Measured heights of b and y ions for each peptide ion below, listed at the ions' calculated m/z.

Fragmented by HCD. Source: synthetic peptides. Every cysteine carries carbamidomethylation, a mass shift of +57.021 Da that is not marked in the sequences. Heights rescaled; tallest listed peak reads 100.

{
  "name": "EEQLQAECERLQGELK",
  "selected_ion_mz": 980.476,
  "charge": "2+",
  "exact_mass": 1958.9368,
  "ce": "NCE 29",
  "ms2": [[147.113, 37, "y1"], [259.092, 16, "b2"], [260.197, 72, "y2"], [387.151, 100, "b3"], [389.239, 4, "y3"], [446.261, 57, "y4"], [500.235, 28, "b4"], [574.320, 20, "y5"], [628.294, 17, "b5"], [666.832, 7, "y11++"], [687.404, 18, "y6"], [699.331, 9, "b6"], [730.862, 18, "y12++"], [786.360, 7, "b13++"], [787.404, 40, "y13++"], [828.373, 9, "b7"], [843.505, 23, "y7"], [851.433, 55, "y14++"], [907.423, 7, "b15++"], [915.954, 17, "y15++"], [1132.578, 47, "y9"], [1261.620, 47, "y10"], [1273.548, 17, "b10"], [1332.658, 99, "y11"], [1386.632, 7, "b11"], [1460.716, 55, "y12"], [1514.690, 30, "b12"], [1573.800, 27, "y13"], [1700.754, 23, "b14"]]
}

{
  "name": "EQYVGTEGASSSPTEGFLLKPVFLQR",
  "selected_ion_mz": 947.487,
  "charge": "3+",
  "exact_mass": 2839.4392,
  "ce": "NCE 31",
  "ms2": [[175.119, 13, "y1"], [258.108, 80, "b2"], [303.178, 5, "y2"], [416.262, 6, "y3"], [421.172, 53, "b3"], [444.277, 2, "y7++"], [520.240, 9, "b4"], [563.330, 9, "y4"], [577.262, 3, "b5"], [659.406, 5, "y11++"], [662.398, 2, "y5"], [678.309, 4, "b6"], [723.927, 4, "y12++"], [759.451, 100, "y6"], [822.977, 43, "y14++"], [866.493, 20, "y15++"], [887.546, 29, "y7"], [910.009, 18, "y16++"], [953.525, 35, "y17++"], [989.044, 13, "y18++"], [1000.630, 20, "y8"], [1017.555, 49, "y19++"], [1082.076, 22, "y20++"], [1113.714, 11, "y9"], [1132.600, 12, "y21++"], [1161.110, 65, "y22++"], [1210.645, 20, "y23++"], [1260.783, 5, "y10"], [1292.176, 9, "y24++"], [1317.804, 16, "y11"], [1446.847, 3, "y12"], [1547.894, 2, "y13"], [1644.947, 19, "y14"], [1731.979, 4, "y15"], [1906.043, 2, "y17"]]
}

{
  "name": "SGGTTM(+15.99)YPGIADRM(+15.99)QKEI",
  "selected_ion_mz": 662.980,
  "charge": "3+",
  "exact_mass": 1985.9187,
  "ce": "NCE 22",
  "ms2": [[132.102, 1, "y1"], [145.061, 12, "b2"], [202.082, 13, "b3"], [261.145, 3, "y2"], [303.130, 29, "b4"], [389.239, 2, "y3"], [404.178, 7, "b5"], [410.721, 6, "y6++"], [468.234, 1, "y7++"], [503.753, 5, "y8++"], [551.213, 8, "b6"], [560.295, 1, "y9++"], [588.806, 5, "y10++"], [637.332, 84, "y11++"], [714.276, 8, "b7"], [718.864, 73, "y12++"], [792.381, 67, "y13++"], [799.851, 1, "b15++"], [820.435, 1, "y6"], [842.905, 100, "y14++"], [863.898, 4, "b16++"], [893.429, 11, "y15++"], [921.940, 18, "y16++"], [928.419, 1, "b17++"], [950.451, 4, "y17++"], [981.435, 1, "b10"], [1006.499, 2, "y8"], [1176.604, 1, "y10"], [1273.657, 2, "y11"]]
}